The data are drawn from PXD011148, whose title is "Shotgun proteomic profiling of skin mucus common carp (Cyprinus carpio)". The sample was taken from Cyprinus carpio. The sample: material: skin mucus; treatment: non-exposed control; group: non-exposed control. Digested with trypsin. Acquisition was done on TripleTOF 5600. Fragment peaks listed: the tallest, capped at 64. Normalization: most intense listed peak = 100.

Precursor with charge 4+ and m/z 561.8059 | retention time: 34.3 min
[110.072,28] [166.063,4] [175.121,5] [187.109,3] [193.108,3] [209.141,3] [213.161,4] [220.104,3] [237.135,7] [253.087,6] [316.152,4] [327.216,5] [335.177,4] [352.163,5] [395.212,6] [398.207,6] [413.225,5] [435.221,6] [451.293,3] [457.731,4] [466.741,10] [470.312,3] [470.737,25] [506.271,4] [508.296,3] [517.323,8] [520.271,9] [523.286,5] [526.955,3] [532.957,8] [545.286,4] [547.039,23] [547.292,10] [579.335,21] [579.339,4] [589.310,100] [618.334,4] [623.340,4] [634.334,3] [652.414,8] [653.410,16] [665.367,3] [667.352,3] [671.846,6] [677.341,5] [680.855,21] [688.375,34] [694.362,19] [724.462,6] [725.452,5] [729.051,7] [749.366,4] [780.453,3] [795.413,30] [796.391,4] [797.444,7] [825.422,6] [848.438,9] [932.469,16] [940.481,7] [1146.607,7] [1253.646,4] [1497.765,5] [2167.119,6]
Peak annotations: immonium H (110.072) | y1+ (175.121) | y4-H2O+ (508.296) | a8+ (797.444) | b8+ (825.422) | b9+ (940.481)
Potential peptides:
1) AEEITIPADVTPERVPTHIR [45%]
2) SGPVASRARVYTEVNTQRPR [15%]
3) none of these [40%]
Different peptides fit this precursor.